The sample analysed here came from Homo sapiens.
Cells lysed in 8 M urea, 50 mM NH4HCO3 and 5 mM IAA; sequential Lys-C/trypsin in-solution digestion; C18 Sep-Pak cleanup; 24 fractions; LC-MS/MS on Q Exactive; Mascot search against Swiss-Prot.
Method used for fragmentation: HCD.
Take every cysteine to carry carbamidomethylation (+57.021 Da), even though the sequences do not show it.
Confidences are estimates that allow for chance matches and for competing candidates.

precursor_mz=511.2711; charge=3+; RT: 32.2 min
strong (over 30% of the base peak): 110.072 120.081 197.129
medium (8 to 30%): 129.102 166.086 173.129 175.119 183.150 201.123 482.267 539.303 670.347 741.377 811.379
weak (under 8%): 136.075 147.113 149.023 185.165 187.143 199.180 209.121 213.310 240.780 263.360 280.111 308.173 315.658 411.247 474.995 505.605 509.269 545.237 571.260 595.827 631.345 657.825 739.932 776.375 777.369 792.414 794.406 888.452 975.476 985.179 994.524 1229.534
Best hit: KESLVSFAMQHVR [almost certain]
Modified residues: none | Elemental formula: C67H110N20O19S | Calculated mass: 1530.7977 Da | Mass error: -4.0 ppm | Bonds covered: 7 of 12 | Organism: Homo sapiens
Identified fragments: 110.072 H immonium, 120.081 F immonium, 173.129 internal-SL-CO, 175.119 y1, 201.123 internal-SL, 411.247 y3, 539.303 y4, 670.347 y5, 741.377 y6, 888.452 y7, 975.476 y8